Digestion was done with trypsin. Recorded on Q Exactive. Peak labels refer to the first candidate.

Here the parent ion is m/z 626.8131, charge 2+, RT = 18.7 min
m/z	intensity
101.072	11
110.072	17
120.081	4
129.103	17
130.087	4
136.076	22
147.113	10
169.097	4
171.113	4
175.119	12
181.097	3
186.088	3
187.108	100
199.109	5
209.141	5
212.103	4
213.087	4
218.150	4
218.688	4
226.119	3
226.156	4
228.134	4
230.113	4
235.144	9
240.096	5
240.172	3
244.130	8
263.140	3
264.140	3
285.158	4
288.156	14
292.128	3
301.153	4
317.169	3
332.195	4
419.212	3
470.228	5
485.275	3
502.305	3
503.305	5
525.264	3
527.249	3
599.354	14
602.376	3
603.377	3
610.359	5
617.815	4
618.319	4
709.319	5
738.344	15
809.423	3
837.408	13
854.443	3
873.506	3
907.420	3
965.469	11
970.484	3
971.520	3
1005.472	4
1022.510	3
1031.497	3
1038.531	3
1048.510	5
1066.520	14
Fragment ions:
  101.072 imm Q
  169.097 y2-H2O
  171.113 internal TP-CO
  181.097 internal TP-H2O
  187.108 y2
  199.109 internal TP
  212.103 internal PN
  226.156 b2
  228.134 internal VQ
  230.113 internal QT
  288.156 y3
  419.212 b8²⁺
  470.228 b4
  527.249 b5
  617.815 precursor-H2O²⁺
  618.319 precursor-H2O²⁺ isotope
  738.344 b7
  809.423 a8
  837.408 b8
  965.469 b9
  1038.531 a10
  1048.510 b10-H2O
  1066.520 b10
First choice: KPEDGPNVQTPA [0.99]
Modifications: none; Formula: C53H85N15O20; Bonds covered: 7 of 11; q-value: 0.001; Cleavage: one end was not made by the enzyme; Stretches of unproven order: K1-P2, E3-D4, P6-N7, P11-A12